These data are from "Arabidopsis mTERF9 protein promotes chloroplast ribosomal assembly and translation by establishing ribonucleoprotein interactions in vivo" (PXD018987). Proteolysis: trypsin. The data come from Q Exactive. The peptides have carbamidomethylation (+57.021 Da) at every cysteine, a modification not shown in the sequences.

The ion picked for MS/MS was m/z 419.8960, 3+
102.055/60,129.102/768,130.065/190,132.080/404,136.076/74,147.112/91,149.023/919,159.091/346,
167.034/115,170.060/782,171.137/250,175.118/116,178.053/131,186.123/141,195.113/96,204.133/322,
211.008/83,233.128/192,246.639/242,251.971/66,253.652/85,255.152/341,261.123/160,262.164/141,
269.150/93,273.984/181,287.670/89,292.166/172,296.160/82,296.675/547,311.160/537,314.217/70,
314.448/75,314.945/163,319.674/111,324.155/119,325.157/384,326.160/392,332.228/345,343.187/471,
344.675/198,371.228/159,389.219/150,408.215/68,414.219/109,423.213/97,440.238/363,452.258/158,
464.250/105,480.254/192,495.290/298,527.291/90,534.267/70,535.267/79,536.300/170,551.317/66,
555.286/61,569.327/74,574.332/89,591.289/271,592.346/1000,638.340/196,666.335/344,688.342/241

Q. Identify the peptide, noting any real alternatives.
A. WRPPEPYKGK
Confidence: 99%

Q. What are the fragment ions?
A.
- 592.346: y5
- 129.102: y1-H2O
- 296.675: y5(2+)
- 343.187: b2
- 326.160: b2-NH3
- 325.157: b5-NH3(2+)
- 440.238: b3
- 159.091: imm W
- 332.228: y3
- 666.335: b5
- 204.133: y2
- 495.290: y4
- 638.340: a5
- 480.254: int RPPE
- 536.300: y9(2+)
- 389.219: int PYK
- 186.123: y2-H2O
- 324.155: int PPE
- 414.219: p-NH3(3+)
- 423.213: b3-NH3
- 269.150: b4(2+)
- 147.112: y1
- 527.291: y9-H2O(2+)
- 136.076: imm Y
- 314.217: y3-H2O
- 102.055: imm E

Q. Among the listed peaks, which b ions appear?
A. b2, b3, b4 and b5.

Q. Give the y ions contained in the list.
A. y1, y2, y3, y4, y5 and y9.

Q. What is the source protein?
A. Large ribosomal subunit protein uL6c (RPL6, O23049), residues 194 to 203 (shared; other genes: 1).